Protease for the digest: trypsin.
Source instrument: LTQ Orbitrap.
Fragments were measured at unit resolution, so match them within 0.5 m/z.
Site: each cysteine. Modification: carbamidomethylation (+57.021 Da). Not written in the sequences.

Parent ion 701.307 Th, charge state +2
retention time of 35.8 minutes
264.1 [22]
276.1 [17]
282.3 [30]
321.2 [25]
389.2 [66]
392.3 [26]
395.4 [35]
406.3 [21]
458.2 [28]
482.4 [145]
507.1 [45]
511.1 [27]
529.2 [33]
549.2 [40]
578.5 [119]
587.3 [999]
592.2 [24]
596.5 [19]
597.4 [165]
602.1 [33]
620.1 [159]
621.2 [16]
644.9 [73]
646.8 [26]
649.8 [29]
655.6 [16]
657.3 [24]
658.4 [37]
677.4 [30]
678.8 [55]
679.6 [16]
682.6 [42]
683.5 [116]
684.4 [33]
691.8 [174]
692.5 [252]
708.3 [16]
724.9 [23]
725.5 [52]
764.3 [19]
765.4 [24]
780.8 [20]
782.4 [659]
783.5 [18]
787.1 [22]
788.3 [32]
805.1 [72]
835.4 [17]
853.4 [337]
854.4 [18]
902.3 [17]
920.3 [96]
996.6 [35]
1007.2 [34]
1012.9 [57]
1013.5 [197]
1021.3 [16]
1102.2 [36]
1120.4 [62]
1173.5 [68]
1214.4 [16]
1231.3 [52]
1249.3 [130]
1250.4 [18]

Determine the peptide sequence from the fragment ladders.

The neutral mass of the precursor (m/z 701.307, 2+) is 1400.599 Da.

Take water plus a proton (19.018) as the start and read the y series from the C-terminus:
y ion 282.3: +263.3 = a gap of unknown composition
y ion 395.4: +113.1 = L/I
y ion 482.4: +87.0 = S
y ion 597.4: +115.0 = D
y ion 725.5: +128.1 = K/Q
y ion 782.4: +56.9 = G
y ion 853.4: +71.0 = A
y ion 1013.5: +160.1 = C(+57.02)
y ion 1173.5: +160.0 = C(+57.02)
Delta (MH+ - last y): 228.1 = perhaps D + L/I, or E + V, or M + P, or N + N (order unknown)

b series read N-terminus first; origin at a proton (1.007):
b ion 389.2: +388.2 = a gap of unknown composition
b ion 549.2: +160.0 = C(+57.02)
b ion 620.1: +70.9 = A
b ion 677.4: +57.3 = G
b ion 805.1: +127.7 = K/Q
b ion 920.3: +115.2 = D
b ion 1007.2: +86.9 = S
b ion 1120.4: +113.2 = L/I
b ion 1249.3: +128.9 = E
From the last b ion to the whole peptide (MH+ - H2O): 134.3 = a gap of unknown composition

What the steps support is {228.1}CCAG(K/Q)DSLE{134.3}; they leave the rest open. I and L are not distinguished.

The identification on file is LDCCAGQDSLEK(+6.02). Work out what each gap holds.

228.1 = LD (calculated 228.111)
134.3 = K(+6.02) (calculated 134.115)
Total: 1400.601 Da calculated, 1400.599 Da from the precursor.

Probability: 99%
Peak labels: 282.3 = y2 +EK(+6.02), 395.4 = y3 +L, 482.4 = y4 +S, 597.4 = y5 +D, 725.5 = y6 +Q, 782.4 = y7 +G, 853.4 = y8 +A, 1013.5 = y9 +C, 1173.5 = y10 +C, 587.3 = y10 2+, 644.9 = y11 2+ +D, 389.2 = b3 +LDC, 549.2 = b4 +C, 620.1 = b5 +A, 677.4 = b6 +G, 805.1 = b7 +Q, 920.3 = b8 +D, 1007.2 = b9 +S, 1120.4 = b10 +L, 1249.3 = b11 +E, 264.1 = y2-H2O, 765.4 = y7-NH3, 996.6 = y9-NH3, 578.5 = y10-H2O 2+, 602.1 = b5-H2O, 788.3 = b7-NH3, 1231.3 = b11-H2O, 592.2 = a5, 692.5 = prec-H2O 2+, 621.2 = b5 13C, 783.5 = y7 13C, 854.4 = y8 13C, 1250.4 = b11 13C